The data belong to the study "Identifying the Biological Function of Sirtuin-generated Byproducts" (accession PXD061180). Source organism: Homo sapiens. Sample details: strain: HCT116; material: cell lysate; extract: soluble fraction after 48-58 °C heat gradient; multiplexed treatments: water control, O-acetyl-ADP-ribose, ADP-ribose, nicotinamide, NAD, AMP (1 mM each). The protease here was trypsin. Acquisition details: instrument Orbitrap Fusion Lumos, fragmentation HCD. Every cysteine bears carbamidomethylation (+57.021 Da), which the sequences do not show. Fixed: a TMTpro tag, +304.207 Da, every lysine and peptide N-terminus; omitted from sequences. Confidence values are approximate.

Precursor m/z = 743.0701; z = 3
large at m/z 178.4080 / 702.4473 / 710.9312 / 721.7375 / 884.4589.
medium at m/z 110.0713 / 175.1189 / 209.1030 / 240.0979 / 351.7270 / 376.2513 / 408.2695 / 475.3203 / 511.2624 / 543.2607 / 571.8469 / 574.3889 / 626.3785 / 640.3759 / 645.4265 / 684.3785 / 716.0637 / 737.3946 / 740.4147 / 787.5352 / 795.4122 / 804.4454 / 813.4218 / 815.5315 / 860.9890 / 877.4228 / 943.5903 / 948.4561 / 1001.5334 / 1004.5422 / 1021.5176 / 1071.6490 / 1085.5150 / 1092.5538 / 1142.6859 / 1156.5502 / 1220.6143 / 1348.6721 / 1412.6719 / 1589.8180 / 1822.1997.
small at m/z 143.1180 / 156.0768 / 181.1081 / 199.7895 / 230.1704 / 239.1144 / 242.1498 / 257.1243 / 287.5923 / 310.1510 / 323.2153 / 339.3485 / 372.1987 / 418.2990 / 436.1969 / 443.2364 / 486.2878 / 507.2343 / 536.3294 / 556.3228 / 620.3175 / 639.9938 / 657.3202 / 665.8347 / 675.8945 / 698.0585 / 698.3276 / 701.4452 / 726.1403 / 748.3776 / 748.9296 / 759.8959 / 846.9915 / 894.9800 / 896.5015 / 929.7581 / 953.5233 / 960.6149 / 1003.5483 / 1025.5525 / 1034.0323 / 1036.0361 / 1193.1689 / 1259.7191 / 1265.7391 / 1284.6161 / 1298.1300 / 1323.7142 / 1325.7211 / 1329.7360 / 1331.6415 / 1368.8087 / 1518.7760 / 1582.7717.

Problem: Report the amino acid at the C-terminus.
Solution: Arginine (R)

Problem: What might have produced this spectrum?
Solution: AVVAGIQQAHAEQLANM(+15.99)R (99%)

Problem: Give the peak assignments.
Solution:
  175.1189 y1
  436.1969 y3
  507.2343 y4
  620.3175 y5
  748.3776 y6
  877.4228 y7
  948.4561 y8
  1085.5150 y9
  543.2607 y9 2+
  1156.5502 y10
  1284.6161 y11
  1412.6719 y12
  1582.7717 y14
  376.2513 b1
  475.3203 b2
  574.3889 b3
  645.4265 b4
  702.4473 b5
  815.5315 b6
  943.5903 b7
  1071.6490 b8
  1142.6859 b9
  640.3759 b10 2+
  675.8945 b11 2+
  740.4147 b12 2+
  804.4454 b13 2+
  860.9890 b14 2+
  896.5015 b15 2+
  953.5233 b16 2+
  372.1987 y3-CH4SO
  443.2364 y4-CH4SO
  556.3228 y5-CH4SO
  684.3785 y6-CH4SO
  813.4218 y7-CH4SO
  884.4589 y8-CH4SO
  1021.5176 y9-CH4SO
  511.2624 y9-CH4SO 2+
  1092.5538 y10-CH4SO
  1220.6143 y11-CH4SO
  1348.6721 y12-CH4SO
  698.3276 y12-NH3 2+
  1518.7760 y14-CH4SO
  1589.8180 y15-CH4SO
  787.5352 a6
  721.7375 parent-CH4SO 3+
  737.3946 parent-NH3 3+
  242.1498 internal-AGI
  110.0713 imm(H)

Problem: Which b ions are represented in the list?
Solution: b1, b2, b3, b4, b5, b6, b7, b8, b9, b10, b11, b12, b13, b14, b15 and b16.